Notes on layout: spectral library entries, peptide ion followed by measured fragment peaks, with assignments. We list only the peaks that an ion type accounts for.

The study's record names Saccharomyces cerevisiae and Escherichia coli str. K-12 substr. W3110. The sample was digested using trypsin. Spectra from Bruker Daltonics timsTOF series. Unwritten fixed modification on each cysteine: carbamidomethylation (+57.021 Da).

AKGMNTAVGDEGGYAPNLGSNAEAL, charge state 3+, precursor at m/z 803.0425
* 330.14 -> 12 int GSNA;
* 332.18 -> 10 y3;
* 603.29 -> 10 b6;
* 643.30 -> 8 y7-H2O;
* 661.30 -> 11 y7;
* 674.33 -> 34 b7;
* 676.30 -> 19 b14++;
* 773.39 -> 76 b8;
* 817.37 -> 12 b17++;
* 830.42 -> 15 b9;
* 864.89 -> 14 b18-H2O++;
* 888.43 -> 12 y9;
* 902.41 -> 8 b19++;
* 945.44 -> 32 b10;
* 985.49 -> 59 y10;
* 994.45 -> 9 b21-NH3++;
* 1074.47 -> 40 b11;
* 1188.53 -> 21 b13;
* 1323.59 -> 44 a14;
* 1351.60 -> 24 b14;
* 1405.59 -> 13 b15-NH3;
* 1422.63 -> 61 b15;
* 1634.72 -> 11 y17;
* 1746.81 -> 51 b18;
* 1872.85 -> 26 b20-H2O;
* 2004.88 -> 52 b21;
* 2057.91 -> 36 b22-H2O;
* 2075.94 -> 76 b22;
* 2186.97 -> 25 b23-H2O;
* 2187.96 -> 38 b23-NH3;
* 2204.98 -> 100 b23
Probability: 99%